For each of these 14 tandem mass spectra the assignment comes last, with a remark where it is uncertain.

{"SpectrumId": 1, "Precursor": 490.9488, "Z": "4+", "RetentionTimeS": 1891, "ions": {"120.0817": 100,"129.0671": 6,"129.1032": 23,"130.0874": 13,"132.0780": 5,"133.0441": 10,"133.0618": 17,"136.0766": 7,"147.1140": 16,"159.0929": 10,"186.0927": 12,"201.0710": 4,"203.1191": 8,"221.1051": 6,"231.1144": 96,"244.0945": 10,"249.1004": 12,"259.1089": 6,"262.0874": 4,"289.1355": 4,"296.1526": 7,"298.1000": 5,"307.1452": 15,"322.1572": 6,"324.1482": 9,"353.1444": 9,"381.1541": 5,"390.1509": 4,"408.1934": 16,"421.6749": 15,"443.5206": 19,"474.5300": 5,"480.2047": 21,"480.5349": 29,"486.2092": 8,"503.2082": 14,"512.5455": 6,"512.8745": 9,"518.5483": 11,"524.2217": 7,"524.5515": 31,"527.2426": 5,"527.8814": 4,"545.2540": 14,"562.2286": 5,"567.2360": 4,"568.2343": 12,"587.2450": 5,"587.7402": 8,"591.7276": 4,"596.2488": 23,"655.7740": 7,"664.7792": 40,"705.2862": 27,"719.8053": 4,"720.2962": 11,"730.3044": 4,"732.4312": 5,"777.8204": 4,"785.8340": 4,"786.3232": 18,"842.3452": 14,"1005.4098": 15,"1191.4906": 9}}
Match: EFMNQ(-17.03)HWYHC(+57.02)HTC(+57.02)K
Probability: 0.60
Alternatives: EFMN(-17.03)QHWYHC(+57.02)HTC(+57.02)K (prob. 0.15); anything else (prob. 0.25)
The fragments leave the site open.
Precursor neutral mass: 1959.766 Da
Annotation (best match): imm. F (120.08); y9++ (664.78); y10+++ (480.53); y5 (705.29); y8++ (596.25); y1-H2O (129.10); y9+++ (443.52); y3 (408.19); y1 (147.11); y7 (1005.41); y2 (307.15); y6++ (421.67); y7++ (503.21); y6 (842.35); y4 (545.25); y1-NH3 (130.09); Q(-17.03)H internal (249.10); y10++ (720.30); y11+++ (518.55); imm. C(cam) (133.04); imm. W (159.09); y8 (1191.49); y5++ (353.14); HW internal (324.15); y8-NH3++ (587.74); HW-CO internal (296.15); imm. Y (136.08); y9-H2O++ (655.77); b2-H2O (259.11); Q(-17.03)H-CO internal (221.11); HC(+57.02) internal (298.10); y4-H2O (527.24); y12+++ (562.23); y8-H2O++ (587.25); b3-H2O (390.15); y2-H2O (289.14); TC(+57.02) internal (262.09)

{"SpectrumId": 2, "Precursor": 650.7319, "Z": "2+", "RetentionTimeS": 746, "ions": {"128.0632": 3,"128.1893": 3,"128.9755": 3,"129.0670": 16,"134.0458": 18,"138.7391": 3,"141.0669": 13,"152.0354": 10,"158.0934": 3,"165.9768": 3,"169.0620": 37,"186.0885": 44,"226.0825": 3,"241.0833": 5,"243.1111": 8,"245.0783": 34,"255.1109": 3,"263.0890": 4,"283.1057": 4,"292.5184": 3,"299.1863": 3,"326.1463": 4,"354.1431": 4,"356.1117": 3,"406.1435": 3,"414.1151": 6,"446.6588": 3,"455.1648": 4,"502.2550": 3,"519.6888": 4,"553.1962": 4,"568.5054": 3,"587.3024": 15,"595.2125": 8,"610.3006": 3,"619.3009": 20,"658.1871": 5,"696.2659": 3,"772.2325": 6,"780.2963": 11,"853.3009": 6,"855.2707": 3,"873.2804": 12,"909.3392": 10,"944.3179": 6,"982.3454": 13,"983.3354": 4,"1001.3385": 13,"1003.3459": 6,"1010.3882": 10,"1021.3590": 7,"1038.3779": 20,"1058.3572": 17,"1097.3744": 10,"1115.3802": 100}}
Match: GQGGGATNDEEED + a sodium ion in place of a proton (+21.982 Da) (site open)
Probability: 0.90
Precursor neutral mass: 1299.449 Da
Annotation: y11 (1115.38); b2 (186.09); b2-NH3 (169.06); y2-H2O (245.08); b11 (1038.38); y1 (134.05); y10 (1058.36); GA internal (129.07); y9 (1001.34); y7 (873.28); b9 (780.30); b10 (909.34); y11-H2O (1097.37); a11 (1010.39); b3 (243.11); b11-NH3 (1021.36); y8 (944.32); y6 (772.23); y5 (658.19); y2 (263.09); y9-H2O (983.34); b4-NH3 (283.11); b3-NH3 (226.08); y7-H2O (855.27); a2 (158.09)

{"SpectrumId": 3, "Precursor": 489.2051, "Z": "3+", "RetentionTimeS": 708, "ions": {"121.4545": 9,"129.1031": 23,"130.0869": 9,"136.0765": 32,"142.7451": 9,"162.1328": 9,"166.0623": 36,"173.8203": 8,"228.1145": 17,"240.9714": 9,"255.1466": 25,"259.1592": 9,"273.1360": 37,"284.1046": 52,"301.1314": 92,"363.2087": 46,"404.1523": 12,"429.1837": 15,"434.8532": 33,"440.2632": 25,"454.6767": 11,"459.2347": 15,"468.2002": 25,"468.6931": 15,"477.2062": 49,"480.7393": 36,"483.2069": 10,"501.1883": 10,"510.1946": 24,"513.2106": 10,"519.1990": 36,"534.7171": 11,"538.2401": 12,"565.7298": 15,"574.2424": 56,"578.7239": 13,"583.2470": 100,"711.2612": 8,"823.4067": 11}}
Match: YHPDKNPNEGEK with a calcium ion in place of two protons (+37.947 Da); the site is not settled
Probability: 0.40
Alternatives: anything else (prob. 0.60)
Precursor neutral mass: 1464.593 Da
Annotation: y10++ (583.25); b2 (301.13); y10-H2O++ (574.24); y8++ (477.21); a2 (273.14); y11+++ (434.85); imm. Y (136.08); y8-H2O++ (468.20); y1-H2O (129.10); y8-NH3++ (468.69); y7-H2O++ (404.15); y9++ (534.72); parent-H2O+++ (483.21); b4 (513.21); y1-NH3 (130.09); y6 (711.26)

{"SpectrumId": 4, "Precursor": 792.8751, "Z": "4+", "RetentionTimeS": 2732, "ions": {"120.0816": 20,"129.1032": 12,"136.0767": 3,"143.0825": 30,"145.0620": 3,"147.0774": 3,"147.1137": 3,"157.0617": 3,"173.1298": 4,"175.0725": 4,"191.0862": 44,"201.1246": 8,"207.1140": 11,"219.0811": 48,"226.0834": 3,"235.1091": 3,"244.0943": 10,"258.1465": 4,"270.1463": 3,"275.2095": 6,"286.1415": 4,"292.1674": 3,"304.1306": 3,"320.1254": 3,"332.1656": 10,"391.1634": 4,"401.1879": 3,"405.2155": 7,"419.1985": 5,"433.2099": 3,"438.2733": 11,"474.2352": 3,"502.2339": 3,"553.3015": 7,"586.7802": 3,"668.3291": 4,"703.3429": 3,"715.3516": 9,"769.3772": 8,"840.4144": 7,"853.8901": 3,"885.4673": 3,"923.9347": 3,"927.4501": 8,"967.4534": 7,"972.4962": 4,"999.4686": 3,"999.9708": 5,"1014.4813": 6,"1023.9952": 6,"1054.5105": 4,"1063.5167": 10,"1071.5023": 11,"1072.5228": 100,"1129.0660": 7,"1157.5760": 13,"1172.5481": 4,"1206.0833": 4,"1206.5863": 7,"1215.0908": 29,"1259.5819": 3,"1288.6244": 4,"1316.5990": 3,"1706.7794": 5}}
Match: SMISSSFN(+0.98)GLPLSRPNYGSTGSSATDDYKK
Probability: 0.90
Precursor mass error: -0.1 ppm; Precursor neutral mass: 3167.471 Da
Annotation: y20++ (1072.52); b2 (219.08); a2 (191.09); y23++ (1215.09); imm. F (120.08); y22++ (1157.58); y1-H2O (129.10); y3 (438.27); SF-CO internal (207.11); y10 (1071.50); y20-H2O++ (1063.52); b3 (332.17); y20+++ (715.35); IS internal (201.12); y8 (927.45); y6 (769.38); y18++ (967.45); y7 (840.41); y23-NH3++ (1206.59); y4 (553.30); y21++ (1129.07); y9 (1014.48); y2 (275.21); y19++ (1024.00); b4 (419.20); SS internal (175.07); y24++ (1288.62); y5 (668.33); N(+0.98)GL internal (286.14); y11 (1172.55); y23-H2O++ (1206.08); IS-CO internal (173.13); YK internal (292.17); FN(+0.98)G internal (320.13); y1 (147.11); FN(+0.98)GL internal (433.21); imm. Y (136.08); SF internal (235.11); SS-CO internal (147.08); y12 (1259.58); y17++ (923.93); GS internal (145.06); SS-H2O internal (157.06); b4-H2O (401.19); y13 (1316.60); y11++ (586.78)

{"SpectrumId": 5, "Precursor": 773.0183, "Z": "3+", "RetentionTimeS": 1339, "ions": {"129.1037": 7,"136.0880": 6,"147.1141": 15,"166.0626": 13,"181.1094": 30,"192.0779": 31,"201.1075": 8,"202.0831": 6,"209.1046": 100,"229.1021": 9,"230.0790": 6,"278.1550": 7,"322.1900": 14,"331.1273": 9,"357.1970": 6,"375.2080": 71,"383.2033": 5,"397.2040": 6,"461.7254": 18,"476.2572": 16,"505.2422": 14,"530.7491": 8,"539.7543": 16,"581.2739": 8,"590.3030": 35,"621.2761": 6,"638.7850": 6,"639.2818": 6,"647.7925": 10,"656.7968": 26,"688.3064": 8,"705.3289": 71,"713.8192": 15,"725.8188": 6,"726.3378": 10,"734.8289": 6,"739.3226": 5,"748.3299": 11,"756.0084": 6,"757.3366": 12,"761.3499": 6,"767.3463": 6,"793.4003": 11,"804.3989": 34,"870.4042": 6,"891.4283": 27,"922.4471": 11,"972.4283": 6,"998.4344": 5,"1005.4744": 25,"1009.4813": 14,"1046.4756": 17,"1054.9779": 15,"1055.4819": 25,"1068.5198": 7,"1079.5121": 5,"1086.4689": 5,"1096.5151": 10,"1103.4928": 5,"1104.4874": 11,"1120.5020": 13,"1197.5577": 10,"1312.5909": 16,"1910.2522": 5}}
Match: AHLDRAEESSTDNSVN(+0.98)NTPMK
Probability: 0.85
Alternatives: AHLDRAEESSTDNSVNN(+0.98)TPMK (prob. 0.15)
The fragments leave the site open.
Precursor mass error: +1.8 ppm; Precursor neutral mass: 2316.033 Da
Annotation (best match): b2 (209.10); y3 (375.21); y6 (705.33); y5 (590.30); y7 (804.40); a2 (181.11); y8 (891.43); b12++ (656.80); y19++ M+1 (1055.48); y9 (1005.47); b8++ (461.73); y19-NH3++ (1046.48); b12 (1312.59); b10-H2O++ (539.75); y4 (476.26); b13++ (713.82); y1 (147.11); y19++ (1054.98); b9 (1009.48); b9++ (505.24); b3 (322.19); y10 (1120.50); b14++ (757.34); b7 (793.40); b8 (922.45); b14-H2O++ (748.33); b12-H2O++ (647.79); b10 (1096.52); b11 (1197.56); PM internal (229.10); TDN internal (331.13); y6-NH3 (688.31); PM-CO internal (201.11); y2 (278.16); a10 (1068.52); y1-H2O (129.10); b7++ (397.20); y3-H2O (357.20); parent-NH3+++ (767.35); NS internal (202.08); DN internal (230.08); y18++ (998.43)

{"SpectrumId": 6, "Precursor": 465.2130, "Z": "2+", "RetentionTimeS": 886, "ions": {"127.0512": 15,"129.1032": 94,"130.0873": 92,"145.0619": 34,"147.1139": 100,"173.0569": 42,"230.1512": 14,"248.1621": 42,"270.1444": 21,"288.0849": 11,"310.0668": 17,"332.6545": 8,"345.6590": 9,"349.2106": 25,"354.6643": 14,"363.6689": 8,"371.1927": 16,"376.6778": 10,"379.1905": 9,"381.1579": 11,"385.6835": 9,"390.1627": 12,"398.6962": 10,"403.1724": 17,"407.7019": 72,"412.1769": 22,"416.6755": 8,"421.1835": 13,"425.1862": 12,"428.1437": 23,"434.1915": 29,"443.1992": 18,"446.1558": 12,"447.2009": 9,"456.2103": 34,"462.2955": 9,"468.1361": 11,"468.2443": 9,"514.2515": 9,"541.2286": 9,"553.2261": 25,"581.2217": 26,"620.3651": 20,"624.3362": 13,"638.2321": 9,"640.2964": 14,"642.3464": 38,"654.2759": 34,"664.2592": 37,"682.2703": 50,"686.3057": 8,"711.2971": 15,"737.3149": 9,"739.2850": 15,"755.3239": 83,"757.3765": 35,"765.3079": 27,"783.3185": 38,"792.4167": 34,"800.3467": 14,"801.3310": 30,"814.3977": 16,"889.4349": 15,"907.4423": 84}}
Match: DGDGTITTK + a sodium ion in place of a proton (+21.982 Da) (site open)
Probability: 0.90
Precursor neutral mass: 928.411 Da
Annotation: y1 (147.11); y1-H2O (129.10); y1-NH3 (130.09); a8 (755.32); y8++ (407.70); b7 (682.27); b2 (173.06); y2 (248.16); b8 (783.32); b7-H2O (664.26); y7 (757.38); parent-H2O++ (456.21); a7 (654.28); a2 (145.06); b8-H2O (765.31); b6 (581.22); y3 (349.21); a6 (553.23); y6 (620.37); b3 (310.07); y8 (814.40); y2-H2O (230.15); b5 (468.14); y8-H2O++ (398.70); y4 (462.30); y7++ (379.19)

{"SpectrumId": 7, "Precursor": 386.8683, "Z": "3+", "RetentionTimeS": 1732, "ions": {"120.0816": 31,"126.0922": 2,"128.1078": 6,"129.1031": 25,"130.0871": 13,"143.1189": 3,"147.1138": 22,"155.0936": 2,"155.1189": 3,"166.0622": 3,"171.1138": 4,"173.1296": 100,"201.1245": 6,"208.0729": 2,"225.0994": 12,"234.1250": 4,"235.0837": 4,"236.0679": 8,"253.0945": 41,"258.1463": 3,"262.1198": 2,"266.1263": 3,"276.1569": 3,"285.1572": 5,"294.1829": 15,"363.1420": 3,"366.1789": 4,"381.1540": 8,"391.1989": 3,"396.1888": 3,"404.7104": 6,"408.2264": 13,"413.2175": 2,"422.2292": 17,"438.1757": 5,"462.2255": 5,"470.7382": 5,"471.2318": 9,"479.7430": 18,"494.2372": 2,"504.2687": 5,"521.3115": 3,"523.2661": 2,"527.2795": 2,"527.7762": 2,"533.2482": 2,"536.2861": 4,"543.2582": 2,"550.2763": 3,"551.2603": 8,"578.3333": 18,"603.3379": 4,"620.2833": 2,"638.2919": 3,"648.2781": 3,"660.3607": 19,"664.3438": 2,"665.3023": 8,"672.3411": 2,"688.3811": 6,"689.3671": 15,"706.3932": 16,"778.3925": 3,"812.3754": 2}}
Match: SLDHQGINFK
Probability: 0.99
Precursor mass error: +0.1 ppm; Precursor neutral mass: 1157.583 Da
Annotation: a2 (173.13); DH internal (253.09); imm. F (120.08); y1-H2O (129.10); y1 (147.11); y5 (578.33); y8++ (479.74); y7++ (422.23); y6 (706.39); y2 (294.18); y6-NH3 (689.37); y1-NH3 (130.09); y3 (408.23); DH-CO internal (225.10); y8-NH3++ (471.23); DHQ internal (381.15); b2 (201.12); DHQG internal (438.18); y8-H2O++ (470.74); GIN internal (285.16); NF-CO internal (234.13); y9++ (536.29); LDH internal (366.18); GI internal (171.11); y3-NH3 (391.20); HQ internal (266.13); b6 (638.29); GI-CO internal (143.12); y4 (521.31); y9-NH3++ (527.78); QGIN internal (413.22); y9-H2O++ (527.28); LDHQ internal (494.24); NF internal (262.12); b6-H2O (620.28)

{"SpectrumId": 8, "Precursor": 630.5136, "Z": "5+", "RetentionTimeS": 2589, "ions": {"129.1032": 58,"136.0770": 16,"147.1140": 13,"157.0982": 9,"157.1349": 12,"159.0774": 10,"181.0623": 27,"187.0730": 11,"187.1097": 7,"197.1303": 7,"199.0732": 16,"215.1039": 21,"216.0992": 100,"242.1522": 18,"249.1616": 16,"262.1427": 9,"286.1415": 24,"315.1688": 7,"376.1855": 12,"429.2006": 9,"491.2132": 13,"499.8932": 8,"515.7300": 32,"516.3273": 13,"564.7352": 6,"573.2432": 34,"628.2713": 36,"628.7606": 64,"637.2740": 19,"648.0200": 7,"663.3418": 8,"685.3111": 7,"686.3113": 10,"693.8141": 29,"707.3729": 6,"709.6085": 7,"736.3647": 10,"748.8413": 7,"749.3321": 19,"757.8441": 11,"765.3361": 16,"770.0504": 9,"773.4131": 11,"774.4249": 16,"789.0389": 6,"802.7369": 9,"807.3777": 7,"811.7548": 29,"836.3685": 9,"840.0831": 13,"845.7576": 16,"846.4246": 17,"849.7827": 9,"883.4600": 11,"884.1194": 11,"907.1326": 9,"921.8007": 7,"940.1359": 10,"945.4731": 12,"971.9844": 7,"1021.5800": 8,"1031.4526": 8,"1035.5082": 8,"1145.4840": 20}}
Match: SQVDALEVTHKLEALQIQN(+0.98)GHAHHDNDK
Probability: 0.95
Precursor mass error: -0.6 ppm; Precursor neutral mass: 3147.532 Da
Annotation: b2 (216.10); y11-NH3++ (628.76); y1-H2O (129.10); y5 (628.27); y10++ (573.24); y9++ (515.73); y12++ (693.81); VDA internal (286.14); VD internal (215.10); y10 (1145.48); y13-NH3++ (749.33); y11++ (637.27); LQ internal (242.15); y6 (765.34); y22+++ (845.76); b2-NH3 (199.07); y4 (491.21); y1 (147.11); y3 (376.19); y25+++ (945.47); DA internal (187.07); y13++ (757.84); y23+++ (883.46); DA-CO internal (159.08); y21+++ (802.74); y24+++ (907.13); y2 (262.14); DALE internal (429.20); y7 (836.37); y12-NH3++ (685.31); y13-H2O++ (748.84); VD-CO internal (187.11); b3 (315.17); y10-NH3++ (564.74)

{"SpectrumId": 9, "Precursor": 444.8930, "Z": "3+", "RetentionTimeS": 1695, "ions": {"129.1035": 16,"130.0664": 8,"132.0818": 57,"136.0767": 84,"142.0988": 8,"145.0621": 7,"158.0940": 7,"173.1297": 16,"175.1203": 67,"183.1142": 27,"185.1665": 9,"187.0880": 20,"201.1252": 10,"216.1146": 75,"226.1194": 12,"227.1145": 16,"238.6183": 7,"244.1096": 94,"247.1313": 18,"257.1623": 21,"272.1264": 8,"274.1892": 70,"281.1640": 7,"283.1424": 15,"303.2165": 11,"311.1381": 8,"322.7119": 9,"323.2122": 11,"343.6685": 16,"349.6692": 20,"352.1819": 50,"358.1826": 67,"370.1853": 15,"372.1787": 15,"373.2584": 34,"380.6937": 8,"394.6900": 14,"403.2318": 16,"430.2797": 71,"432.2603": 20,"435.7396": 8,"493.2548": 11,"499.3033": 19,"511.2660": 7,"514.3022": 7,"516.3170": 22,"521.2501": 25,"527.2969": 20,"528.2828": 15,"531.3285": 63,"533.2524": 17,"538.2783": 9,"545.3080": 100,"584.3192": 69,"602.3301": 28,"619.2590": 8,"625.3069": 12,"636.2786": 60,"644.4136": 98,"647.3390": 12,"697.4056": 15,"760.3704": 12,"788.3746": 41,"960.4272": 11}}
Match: SRNYDLGN(-17.03)GVVR
Probability: 0.75
Alternatives: anything else (prob. 0.25)
Precursor neutral mass: 1331.657 Da
Annotation: imm. Y (136.08); y4 (430.28); y2 (274.19); y6 (584.32); y1 (175.12); b3 (358.18); b5 (636.28); b7-H2O (788.37); y3 (373.26); b4 (521.25); y2-NH3 (257.16); y5 (527.30); b2-NH3 (227.11); y7 (697.41); b7-H2O++ (394.69); b9 (960.43); a4 (493.25); GN(-17.03)GV internal (311.14); y1-NH3 (158.09)

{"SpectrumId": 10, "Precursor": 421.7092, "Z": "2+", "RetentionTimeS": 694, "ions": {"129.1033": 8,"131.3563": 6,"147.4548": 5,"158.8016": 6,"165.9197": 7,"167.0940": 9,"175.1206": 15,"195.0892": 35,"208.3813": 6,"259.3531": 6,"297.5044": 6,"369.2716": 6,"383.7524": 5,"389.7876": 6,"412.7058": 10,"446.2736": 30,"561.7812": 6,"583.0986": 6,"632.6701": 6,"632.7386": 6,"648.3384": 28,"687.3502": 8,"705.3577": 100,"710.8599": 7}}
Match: HGSDASLR
Probability: 0.98
Precursor mass error: -0.5 ppm; Precursor neutral mass: 841.404 Da
Annotation: y7 (705.36); b2 (195.09); y4 (446.27); y6 (648.34); y1 (175.12); parent-H2O++ (412.71); a2 (167.09); y7-H2O (687.35)

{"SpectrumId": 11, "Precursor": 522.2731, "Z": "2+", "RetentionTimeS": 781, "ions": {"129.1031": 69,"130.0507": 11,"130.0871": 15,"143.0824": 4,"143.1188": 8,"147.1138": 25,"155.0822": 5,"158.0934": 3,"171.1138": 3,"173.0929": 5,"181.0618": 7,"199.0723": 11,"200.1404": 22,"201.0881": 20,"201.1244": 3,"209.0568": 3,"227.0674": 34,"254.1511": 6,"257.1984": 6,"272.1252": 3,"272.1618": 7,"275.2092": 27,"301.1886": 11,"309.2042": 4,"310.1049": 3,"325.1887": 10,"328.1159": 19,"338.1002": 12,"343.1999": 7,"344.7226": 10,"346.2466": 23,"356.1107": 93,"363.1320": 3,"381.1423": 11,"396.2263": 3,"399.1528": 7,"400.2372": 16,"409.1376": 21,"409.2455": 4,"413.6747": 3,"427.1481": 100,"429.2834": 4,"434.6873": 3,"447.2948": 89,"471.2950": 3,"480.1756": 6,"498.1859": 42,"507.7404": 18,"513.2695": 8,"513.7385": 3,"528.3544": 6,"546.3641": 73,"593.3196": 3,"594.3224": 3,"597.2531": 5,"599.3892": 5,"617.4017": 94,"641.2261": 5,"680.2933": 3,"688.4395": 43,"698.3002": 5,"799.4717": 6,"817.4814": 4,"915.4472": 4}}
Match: ED(-18.01)EAAVTAKK
Probability: 0.55
Alternatives: E(-18.01)DEAAVTAKK (prob. 0.35)
The fragments leave the site open.
Precursor neutral mass: 1042.532 Da
Annotation (best match): b4 (427.15); y6 (617.40); b3 (356.11); y4 (447.29); y5 (546.36); y1-H2O (129.10); y7 (688.44); b5 (498.19); b2 (227.07); y2 (275.21); y1 (147.11); y3 (346.25); AK internal (200.14); b4-H2O (409.14); EA internal (201.09); a3 (328.12); y8-H2O++ (400.24); y1-NH3 (130.09); b3-H2O (338.10); TAK internal (301.19); a2 (199.07); y7++ (344.72); parent-H2O++ (513.27); AV-CO internal (143.12); a4 (399.15); AVT internal (272.16); AAVT internal (343.20); y2-H2O (257.20); y8-H2O (799.47); b5-H2O (480.18); AVT-H2O internal (254.15); y5-H2O (528.35); b6 (597.25); TA-H2O internal (155.08); TA internal (173.09); b7 (698.30); y6-H2O (599.39); y8 (817.48); y8++ (409.25); AA internal (143.08); y4-H2O (429.28); y6++ (309.20); b2-H2O (209.06); b7-H2O (680.29); AV internal (171.11); VT internal (201.12); EAA internal (272.13)

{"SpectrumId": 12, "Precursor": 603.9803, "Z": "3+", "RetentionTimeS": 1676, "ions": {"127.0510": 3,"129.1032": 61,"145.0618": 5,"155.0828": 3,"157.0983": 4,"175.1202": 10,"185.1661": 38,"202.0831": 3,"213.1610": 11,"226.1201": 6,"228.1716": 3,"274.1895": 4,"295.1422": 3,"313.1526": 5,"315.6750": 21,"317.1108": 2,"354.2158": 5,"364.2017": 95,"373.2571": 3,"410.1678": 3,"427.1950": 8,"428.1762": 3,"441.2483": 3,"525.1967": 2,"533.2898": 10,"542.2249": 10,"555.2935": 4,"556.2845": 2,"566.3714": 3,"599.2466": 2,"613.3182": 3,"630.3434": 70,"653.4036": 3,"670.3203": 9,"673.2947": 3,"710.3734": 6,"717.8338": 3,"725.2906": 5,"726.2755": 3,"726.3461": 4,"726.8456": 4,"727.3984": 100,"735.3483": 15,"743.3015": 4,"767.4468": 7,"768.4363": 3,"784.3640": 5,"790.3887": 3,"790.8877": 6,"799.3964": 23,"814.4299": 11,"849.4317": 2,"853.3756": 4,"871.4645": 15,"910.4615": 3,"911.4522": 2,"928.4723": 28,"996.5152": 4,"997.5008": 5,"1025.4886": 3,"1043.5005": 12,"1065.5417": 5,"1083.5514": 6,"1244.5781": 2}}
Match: LVKPGASNN(+0.98)GGSPPC(+57.02)VVR
Probability: 0.99
Precursor mass error: -0.7 ppm; Precursor neutral mass: 1808.919 Da
Annotation: y6 (727.40); y6++ (364.20); y5 (630.34); a2 (185.17); y9 (928.47); y16++ (799.40); y5++ (315.68); y15++ (735.35); y10 (1043.50); y7 (814.43); b2 (213.16); y1 (175.12); PGASNN(+0.98) internal (542.22); y4 (533.29); PGASN internal (427.20); b8 (767.45); y6-NH3 (710.37); PGA internal (226.12); b12 (1083.55); y16-NH3++ (790.89); PGAS internal (313.15); KPGA internal (354.22); b12-H2O (1065.54); GS internal (145.06); b11 (996.52); y15-H2O++ M+1 (726.85); y2 (274.19); y15-H2O++ (726.35); y9-H2O (910.46); PG internal (155.08); y3 (373.26); GS-H2O internal (127.05); b7 (653.40); VK internal (228.17); SN internal (202.08); y5-NH3 (613.32); y16-H2O++ (790.39); y10-H2O (1025.49); b6 (566.37); y12 (1244.58); SNN(+0.98) internal (317.11); y9-NH3 (911.45)

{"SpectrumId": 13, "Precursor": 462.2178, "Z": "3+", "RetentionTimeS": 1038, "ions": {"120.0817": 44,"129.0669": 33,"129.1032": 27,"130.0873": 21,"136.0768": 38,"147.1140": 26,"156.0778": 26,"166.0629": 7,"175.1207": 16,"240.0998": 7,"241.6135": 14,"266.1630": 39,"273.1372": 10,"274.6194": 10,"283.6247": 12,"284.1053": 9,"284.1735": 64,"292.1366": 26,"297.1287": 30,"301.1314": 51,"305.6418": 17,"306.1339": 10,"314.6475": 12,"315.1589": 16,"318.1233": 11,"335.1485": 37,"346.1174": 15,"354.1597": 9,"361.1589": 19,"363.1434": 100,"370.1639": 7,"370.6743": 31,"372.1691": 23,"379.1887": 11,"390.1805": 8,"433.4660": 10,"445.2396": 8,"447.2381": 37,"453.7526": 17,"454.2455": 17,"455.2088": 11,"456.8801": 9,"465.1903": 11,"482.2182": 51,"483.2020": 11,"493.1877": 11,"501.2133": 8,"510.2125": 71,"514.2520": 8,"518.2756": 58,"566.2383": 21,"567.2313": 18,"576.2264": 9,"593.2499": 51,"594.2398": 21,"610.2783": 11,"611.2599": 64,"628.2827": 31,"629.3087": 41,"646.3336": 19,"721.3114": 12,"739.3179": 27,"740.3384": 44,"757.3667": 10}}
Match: (-18.01)-ENHFTQQAYHK
Probability: 0.75
Alternatives: anything else (prob. 0.25)
Precursor neutral mass: 1383.632 Da
Annotation: b3 (363.14); b4 (510.21); b5 (611.26); y2 (284.17); y4 (518.28); YH internal (301.13); b5-H2O (593.25); a4 (482.22); imm. F (120.08); y5-NH3 (629.31); y2-H2O (266.16); imm. Y (136.08); a3 (335.15); y3 (447.24); b5-H2O++ (297.13); b6 (739.32); y1-H2O (129.10); y1 (147.11); AYH internal (372.17); b5-NH3 (594.24); y1-NH3 (130.09); b6-H2O++ (361.16); y5 (646.33); y5-NH3++ (315.16); b3-NH3 (346.12); b6-H2O (721.31); b4-NH3 (493.19); y6-NH3++ (379.19); b5++ (306.13); y6-NH3 (757.37); YH-CO internal (273.14); b6++ (370.16)

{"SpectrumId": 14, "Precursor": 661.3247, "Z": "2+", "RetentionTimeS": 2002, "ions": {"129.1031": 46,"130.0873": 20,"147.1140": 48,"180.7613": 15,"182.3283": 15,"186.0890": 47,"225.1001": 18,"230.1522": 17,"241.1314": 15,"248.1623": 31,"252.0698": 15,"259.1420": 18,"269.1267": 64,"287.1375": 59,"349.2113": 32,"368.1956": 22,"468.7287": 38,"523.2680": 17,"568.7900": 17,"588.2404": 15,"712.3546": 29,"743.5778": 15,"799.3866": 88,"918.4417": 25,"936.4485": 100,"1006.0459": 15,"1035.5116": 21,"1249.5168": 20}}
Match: ANTVHSTFDTTK
Probability: 0.99
Precursor mass error: +2.9 ppm; Precursor neutral mass: 1320.635 Da
Annotation: y8 (936.45); y7 (799.39); b3-H2O (269.13); b3 (287.14); y1 (147.11); b2 (186.09); y1-H2O (129.10); y8++ (468.73); y3 (349.21); y2 (248.16); y6 (712.35); y8-H2O (918.44); b4-H2O (368.20); y9 (1035.51); y1-NH3 (130.09); a3 (259.14); HS internal (225.10); b5 (523.27); y10++ (568.79); y2-H2O (230.15)

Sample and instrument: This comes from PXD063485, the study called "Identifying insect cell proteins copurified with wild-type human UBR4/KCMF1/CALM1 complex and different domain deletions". The sample was taken from Trichoplusia ni. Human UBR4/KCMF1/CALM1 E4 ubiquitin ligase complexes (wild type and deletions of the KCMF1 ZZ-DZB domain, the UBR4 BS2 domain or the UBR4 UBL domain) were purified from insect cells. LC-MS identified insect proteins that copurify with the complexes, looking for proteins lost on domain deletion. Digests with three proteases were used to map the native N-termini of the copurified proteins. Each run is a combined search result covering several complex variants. Sample details: strain: High Five cells; material: purified recombinant human UBR4/KCMF1/CALM1 complex with copurified insect proteins; extract: HisTrap affinity and size-exclusion purification. Enzyme used for proteolysis: trypsin. Tandem mass spectra were obtained on Orbitrap Exploris 480 by means of HCD fragmentation.